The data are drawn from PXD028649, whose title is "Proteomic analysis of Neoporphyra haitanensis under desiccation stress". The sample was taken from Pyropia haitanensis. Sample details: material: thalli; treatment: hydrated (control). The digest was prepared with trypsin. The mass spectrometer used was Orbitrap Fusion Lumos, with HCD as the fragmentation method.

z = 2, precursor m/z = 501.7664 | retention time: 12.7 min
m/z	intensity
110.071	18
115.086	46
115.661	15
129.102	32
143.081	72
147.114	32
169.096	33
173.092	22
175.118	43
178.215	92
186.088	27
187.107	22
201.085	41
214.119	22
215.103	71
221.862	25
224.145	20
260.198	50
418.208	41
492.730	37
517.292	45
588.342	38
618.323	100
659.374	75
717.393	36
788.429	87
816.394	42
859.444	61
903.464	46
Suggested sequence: VDAVTVGADR (prob. 99%)
Modified residues: none | Formula: C41H71N13O16 | Theoretical neutral mass: 1001.5142 Da | Precursor error: +4.1 ppm | Explained intensity: 35% | Bonds covered: 6 of 9 | Protein: Uncharacterized protein (I4F81_001052, A0ACC3BLT0)
Annotated peaks: {"y1": 175.118, "a2": 187.107, "b2": 215.103, "y4": 418.208, "y6": 618.323, "y7": 717.393, "y8": 788.429, "y9": 903.464}